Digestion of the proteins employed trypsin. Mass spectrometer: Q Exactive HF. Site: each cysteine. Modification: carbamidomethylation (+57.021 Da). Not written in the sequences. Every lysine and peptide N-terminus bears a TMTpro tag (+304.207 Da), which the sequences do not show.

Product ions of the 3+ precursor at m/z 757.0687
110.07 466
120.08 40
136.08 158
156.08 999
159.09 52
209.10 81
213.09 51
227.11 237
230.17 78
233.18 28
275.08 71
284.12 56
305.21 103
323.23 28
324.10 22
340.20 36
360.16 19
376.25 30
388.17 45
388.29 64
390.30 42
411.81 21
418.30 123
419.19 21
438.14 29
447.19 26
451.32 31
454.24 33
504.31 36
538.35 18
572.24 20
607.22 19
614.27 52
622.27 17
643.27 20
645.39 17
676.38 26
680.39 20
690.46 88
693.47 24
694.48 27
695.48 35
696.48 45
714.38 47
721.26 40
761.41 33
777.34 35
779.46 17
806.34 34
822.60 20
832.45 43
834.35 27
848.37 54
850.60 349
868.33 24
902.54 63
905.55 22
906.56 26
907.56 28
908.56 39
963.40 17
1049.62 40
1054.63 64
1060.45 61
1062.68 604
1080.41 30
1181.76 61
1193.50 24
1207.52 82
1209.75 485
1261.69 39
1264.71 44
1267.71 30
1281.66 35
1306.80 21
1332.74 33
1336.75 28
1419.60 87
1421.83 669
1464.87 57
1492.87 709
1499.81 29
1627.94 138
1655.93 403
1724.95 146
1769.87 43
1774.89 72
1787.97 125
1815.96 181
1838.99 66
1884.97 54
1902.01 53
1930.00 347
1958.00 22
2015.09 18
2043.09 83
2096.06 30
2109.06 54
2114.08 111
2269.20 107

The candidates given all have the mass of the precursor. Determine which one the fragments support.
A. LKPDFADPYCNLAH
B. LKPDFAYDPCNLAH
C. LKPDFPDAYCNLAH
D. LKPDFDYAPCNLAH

Answer: C

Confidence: 0.99
Fragment assignments:
ion	m/z
immonium H	110.07
immonium F	120.08
immonium Y	136.08
y1	156.08
y2-H2O	209.10
internal-PD	213.09
y2	227.11
internal-CN	275.08
internal-PDA	284.12
whole tag	305.21
internal-YC	324.10
y3	340.20
internal-PDF	360.16
internal-CNL	388.17
a1	390.30
b1	418.30
internal-YCN	438.14
internal-PDAY	447.19
y4	454.24
internal-PDFPD	572.24
internal-PDAYC	607.22
y5	614.27
internal-PDFPDA	643.27
b6-NH3²⁺	645.39
internal-PDAYCN	721.26
y6	777.34
a2	822.60
y7	848.37
b2	850.60
y8	963.40
y9	1060.45
b4	1062.68
a5	1181.76
y10	1207.52
b5	1209.75
b6	1306.80
y12	1419.60
b7	1421.83
a8	1464.87
b8	1492.87
a9	1627.94
b9	1655.93
a10	1787.97
b10	1815.96
a11	1902.01
b11	1930.00
a12	2015.09
b12	2043.09
precursor	2269.20